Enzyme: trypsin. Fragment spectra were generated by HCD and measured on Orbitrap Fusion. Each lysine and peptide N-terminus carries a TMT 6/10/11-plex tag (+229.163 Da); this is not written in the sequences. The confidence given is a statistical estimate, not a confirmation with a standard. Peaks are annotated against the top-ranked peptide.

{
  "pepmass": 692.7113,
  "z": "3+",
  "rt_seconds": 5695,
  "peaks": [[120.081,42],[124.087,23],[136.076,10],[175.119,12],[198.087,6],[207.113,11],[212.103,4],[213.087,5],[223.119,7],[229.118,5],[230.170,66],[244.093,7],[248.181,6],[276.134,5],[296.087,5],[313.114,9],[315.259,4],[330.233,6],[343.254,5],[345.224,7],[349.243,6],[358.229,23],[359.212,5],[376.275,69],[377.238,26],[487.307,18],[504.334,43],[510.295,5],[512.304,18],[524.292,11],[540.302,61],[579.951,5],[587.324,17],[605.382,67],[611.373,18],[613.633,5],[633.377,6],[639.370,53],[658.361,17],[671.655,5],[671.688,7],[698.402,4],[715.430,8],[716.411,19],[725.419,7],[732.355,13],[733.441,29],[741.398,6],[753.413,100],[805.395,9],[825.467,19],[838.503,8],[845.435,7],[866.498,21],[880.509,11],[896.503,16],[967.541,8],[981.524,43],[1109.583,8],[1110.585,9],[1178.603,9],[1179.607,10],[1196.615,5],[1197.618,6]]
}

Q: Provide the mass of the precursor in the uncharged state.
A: 2075.112 Da. Working: subtract the proton mass 1.00728 from the m/z, then multiply by 3.

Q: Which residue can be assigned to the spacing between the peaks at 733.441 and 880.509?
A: Gap: 147.068 | Match: phenylalanine (F) | Residue mass: 147.068

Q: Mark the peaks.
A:
753.413 b4
376.275 y1
605.382 y3
230.170 tag ion
540.302 b2
639.370 b3
504.334 y2
981.524 b6
120.081 imm. F
733.441 y4
377.238 b1
866.498 b5
716.411 y4-NH3
512.304 a2
487.307 y2-NH3
611.373 a3
880.509 y5
1179.607 b8-H2O M+1
136.076 imm. Y
1178.603 b8-H2O
1110.585 b7 M+1
715.430 y4-H2O
967.541 y6
838.503 a5
1109.583 b7
244.093 int DQ
725.419 a4
349.243 a1
1197.618 b8 M+1
276.134 int FQ
1196.615 b8
229.118 int ID

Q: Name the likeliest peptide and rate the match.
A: FYVNIDQSFQTQK
Reliability: secure

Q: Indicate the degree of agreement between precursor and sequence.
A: From the calculated m/z, 692.7104, an error of +1.3 ppm follows.

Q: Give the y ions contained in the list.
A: y1, y2, y3, y4, y5 and y6.